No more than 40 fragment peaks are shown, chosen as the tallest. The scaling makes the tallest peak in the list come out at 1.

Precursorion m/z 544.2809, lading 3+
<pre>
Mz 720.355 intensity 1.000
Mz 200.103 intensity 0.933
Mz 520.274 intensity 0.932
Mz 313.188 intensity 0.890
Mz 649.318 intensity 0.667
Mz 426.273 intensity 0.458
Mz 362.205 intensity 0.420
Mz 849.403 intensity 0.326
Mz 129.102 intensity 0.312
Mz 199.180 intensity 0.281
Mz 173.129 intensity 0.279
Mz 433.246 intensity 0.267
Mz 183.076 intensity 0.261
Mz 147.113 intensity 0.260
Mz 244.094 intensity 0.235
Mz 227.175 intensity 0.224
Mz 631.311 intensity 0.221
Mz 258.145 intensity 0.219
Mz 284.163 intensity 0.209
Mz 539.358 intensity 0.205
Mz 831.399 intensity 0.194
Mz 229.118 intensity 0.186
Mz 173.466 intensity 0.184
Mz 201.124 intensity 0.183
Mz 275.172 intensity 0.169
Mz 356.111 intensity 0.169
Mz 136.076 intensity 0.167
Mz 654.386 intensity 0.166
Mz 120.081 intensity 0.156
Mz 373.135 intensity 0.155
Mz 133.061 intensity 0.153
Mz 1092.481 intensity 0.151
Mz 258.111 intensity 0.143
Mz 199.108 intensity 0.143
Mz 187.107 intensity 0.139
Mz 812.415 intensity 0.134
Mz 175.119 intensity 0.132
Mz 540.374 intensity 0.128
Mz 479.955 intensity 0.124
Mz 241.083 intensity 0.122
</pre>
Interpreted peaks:
mz,ion
129.102,y(1)-H2O+
147.113,y(1)+
183.076,b(2)-NH3+
199.180,int(LL-CO)
200.103,b(2)+
201.124,int(LD-CO)
227.175,int(LL)
229.118,int(LD)
244.094,int(DQ)
258.111,int(QE)
258.145,y(2)-NH3+
275.172,y(2)+
313.188,b(3)+
362.205,y(3)+
373.135,int(DQE)
426.273,b(4)+
433.246,y(4)+
520.274,y(5)+
539.358,b(5)+
631.311,y(6)-H2O+
649.318,y(6)+
654.386,b(6)+
720.355,y(7)+
849.403,y(8)+
1092.481,y(10)+
Suggested sequence: AQLLLDQEAESASQK - 99%
Modifications: none
Molecular formula: C68H115N19O27
Monoisotopic mass: 1629.8210 Da
Share of listed intensity explained: 79%
Bond coverage: 13 of 14
From protein: Rho GTPase-activating protein 29 (ARHGAP29, Q52LW3)
Protein positions: 971-985
Precursor neutral mass: 1629.821 Da

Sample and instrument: organism=Homo sapiens. Digestion was done with trypsin. Run on Orbitrap Fusion.